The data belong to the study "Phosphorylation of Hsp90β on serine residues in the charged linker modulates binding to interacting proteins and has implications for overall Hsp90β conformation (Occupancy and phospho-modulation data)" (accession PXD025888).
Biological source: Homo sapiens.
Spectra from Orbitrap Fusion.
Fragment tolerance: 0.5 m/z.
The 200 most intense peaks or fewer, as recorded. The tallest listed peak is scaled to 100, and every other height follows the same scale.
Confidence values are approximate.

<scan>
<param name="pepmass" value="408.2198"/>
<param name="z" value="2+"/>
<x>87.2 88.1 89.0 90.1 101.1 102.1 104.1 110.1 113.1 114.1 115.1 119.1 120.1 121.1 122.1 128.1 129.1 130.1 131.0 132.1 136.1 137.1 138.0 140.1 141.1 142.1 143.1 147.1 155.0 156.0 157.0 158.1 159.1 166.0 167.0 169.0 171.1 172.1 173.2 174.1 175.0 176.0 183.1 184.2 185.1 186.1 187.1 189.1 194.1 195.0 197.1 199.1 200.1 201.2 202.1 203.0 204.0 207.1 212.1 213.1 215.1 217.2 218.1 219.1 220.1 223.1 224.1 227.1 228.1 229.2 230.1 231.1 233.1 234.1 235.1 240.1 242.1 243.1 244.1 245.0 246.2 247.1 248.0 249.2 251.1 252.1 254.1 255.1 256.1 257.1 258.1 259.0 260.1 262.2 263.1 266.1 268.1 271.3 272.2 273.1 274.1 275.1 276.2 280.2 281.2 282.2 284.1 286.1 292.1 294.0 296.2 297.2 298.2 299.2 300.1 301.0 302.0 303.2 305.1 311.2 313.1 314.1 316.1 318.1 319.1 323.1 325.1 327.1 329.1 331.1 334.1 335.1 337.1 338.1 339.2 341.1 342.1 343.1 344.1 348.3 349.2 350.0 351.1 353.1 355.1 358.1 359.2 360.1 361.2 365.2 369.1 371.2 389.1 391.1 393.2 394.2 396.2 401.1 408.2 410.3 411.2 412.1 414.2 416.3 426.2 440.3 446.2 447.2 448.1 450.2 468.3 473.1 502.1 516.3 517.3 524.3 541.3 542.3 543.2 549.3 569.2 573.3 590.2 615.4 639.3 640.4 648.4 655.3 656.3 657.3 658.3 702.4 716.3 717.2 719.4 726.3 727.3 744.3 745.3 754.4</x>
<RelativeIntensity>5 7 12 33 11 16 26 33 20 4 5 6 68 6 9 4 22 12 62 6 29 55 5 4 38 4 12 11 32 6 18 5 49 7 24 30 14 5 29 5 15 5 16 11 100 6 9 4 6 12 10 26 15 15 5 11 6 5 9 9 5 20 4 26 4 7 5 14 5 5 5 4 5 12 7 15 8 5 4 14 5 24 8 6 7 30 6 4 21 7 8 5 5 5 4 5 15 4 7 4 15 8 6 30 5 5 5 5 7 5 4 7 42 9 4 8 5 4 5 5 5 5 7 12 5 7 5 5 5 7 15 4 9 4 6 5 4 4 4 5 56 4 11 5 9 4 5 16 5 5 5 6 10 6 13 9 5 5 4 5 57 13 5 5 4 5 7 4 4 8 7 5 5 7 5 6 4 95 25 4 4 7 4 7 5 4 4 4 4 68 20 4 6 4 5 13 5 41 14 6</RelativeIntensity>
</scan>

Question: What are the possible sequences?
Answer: ASDMLIR[Label:13C(6)15N(4)], almost certain

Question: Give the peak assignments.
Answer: 104.1 -> M immonium; 131.0 -> a2; 141.1 -> b2-H2O; 159.1 -> b2; 167.0 -> y1-H2O; 185.1 -> y1; 256.1 -> b3-H2O; 274.1 -> b3; 280.2 -> y2-H2O; 298.2 -> y2; 393.2 -> y3-H2O; 411.2 -> y3; 412.1 -> y3 iso1; 542.3 -> y4; 543.2 -> y4 iso1; 657.3 -> y5; 658.3 -> y5 iso1; 726.3 -> y6-H2O; 744.3 -> y6; 745.3 -> y6 iso1

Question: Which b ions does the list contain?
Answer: b2 and b3.

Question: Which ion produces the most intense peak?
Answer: Assignment for m/z 185.1: y1, i.e. the last residue (R), charge 1+.

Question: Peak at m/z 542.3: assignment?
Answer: m/z 542.3 = y4; the last 4 residues (MLIR), charge 1+.

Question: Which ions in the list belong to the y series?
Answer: y1, y2, y3, y4, y5 and y6.